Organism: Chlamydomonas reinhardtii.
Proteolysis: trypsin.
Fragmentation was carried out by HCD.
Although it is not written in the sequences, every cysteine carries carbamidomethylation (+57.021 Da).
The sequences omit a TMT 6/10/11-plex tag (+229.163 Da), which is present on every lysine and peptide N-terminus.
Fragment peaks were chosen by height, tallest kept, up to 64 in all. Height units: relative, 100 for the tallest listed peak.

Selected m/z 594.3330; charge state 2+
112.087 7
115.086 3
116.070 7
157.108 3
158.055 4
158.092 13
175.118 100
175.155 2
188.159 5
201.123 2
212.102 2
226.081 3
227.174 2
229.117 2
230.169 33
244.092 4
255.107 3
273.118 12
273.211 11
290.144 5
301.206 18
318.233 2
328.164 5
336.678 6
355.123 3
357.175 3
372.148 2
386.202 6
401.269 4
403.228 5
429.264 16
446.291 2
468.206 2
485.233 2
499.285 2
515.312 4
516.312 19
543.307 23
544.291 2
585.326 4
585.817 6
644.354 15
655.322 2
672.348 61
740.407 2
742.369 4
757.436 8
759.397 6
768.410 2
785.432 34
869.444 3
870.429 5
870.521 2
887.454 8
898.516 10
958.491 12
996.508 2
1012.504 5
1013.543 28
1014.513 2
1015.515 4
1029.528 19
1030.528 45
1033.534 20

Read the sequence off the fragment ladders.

Neutral precursor mass: 1186.651 Da, from m/z 594.3330 at charge 2+.

y series, C-terminal residue first, counted from water plus a proton (19.018):
y1 175.118: +156.100 = R
y2 290.144: +115.026 = D
y3 403.228: +113.084 = L/I
y4 516.312: +113.084 = L/I
y6 759.397: +243.085 = a mass that would fit D + Q, or E + N, or G + W
y7 887.454: +128.057 = Q
The whole peptide (MH+) lies 300.20 above the last y ion, matching A with the terminal +229.16

The b ladder begins at 1.007 (a proton) and is read from the N-terminus:
b1 301.206: +300.199 = A with the terminal +229.16
b2 429.264: +128.058 = Q
b3 543.307: +114.043 = N
b4 672.348: +129.041 = E
b5 785.432: +113.084 = L/I
b6 898.516: +113.084 = L/I
b7 1013.543: +115.027 = D
Spacing between the final b ion and MH+ minus water: 156.11 = R

So the match is AQNELLDR, and its mass works out to 1186.651 Da. The steps do not tell L from I, so the letters chosen there are not shown by the ladders.

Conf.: 99%
Assigned peaks: 112.09 imm R-NH3; 157.11 y1-H2O; 158.09 y1-NH3; 175.12 y1; 201.12 int. LD-CO; 226.08 int. NE-H2O; 227.17 int. LL; 229.12 int. LD; 230.17 intact tag; 244.09 int. NE; 273.12 y2-NH3; 273.21 a1; 290.14 y2; 301.21 b1; 357.18 int. NEL; 372.15 int. QNE; 386.20 y3-NH3; 401.27 a2; 403.23 y3; 429.26 b2; 485.23 int. QNEL; 499.29 y4-NH3; 515.31 a3; 516.31 y4; 543.31 b3; 585.33 precursor-H2O^2+; 585.82 precursor-NH3^2+; 644.35 a4; 655.32 b4-NH3; 672.35 b4; 742.37 y6-NH3; 757.44 a5; 759.40 y6; 768.41 b5-NH3; 785.43 b5; 869.44 y7-H2O; 870.43 y7-NH3; 870.52 a6; 887.45 y7; 898.52 b6; 996.51 b7-NH3; 1013.54 b7